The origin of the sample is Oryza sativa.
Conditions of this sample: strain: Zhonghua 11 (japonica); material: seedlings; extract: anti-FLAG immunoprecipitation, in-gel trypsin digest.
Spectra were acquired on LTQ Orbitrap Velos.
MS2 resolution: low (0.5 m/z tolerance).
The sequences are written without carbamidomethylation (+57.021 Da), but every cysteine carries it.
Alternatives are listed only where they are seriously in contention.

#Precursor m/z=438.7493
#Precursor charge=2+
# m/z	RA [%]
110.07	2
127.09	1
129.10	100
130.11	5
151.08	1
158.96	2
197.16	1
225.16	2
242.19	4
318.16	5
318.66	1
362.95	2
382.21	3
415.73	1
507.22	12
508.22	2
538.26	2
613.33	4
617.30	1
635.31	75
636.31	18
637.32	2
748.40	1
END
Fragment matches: 635.31 y5 | 318.16 y5++ | 129.10 y1-H2O | 225.16 b2-NH3 | 636.31 y5 iso1
Candidate: KLPPT[Phospho]LK
Estimated probability: 99%
PTMs: phosphorylation on T5
Molecular formula: C38H70N9O12P
Backbone bonds with an ion: 1 of 6
Neutral mass: 875.484 Da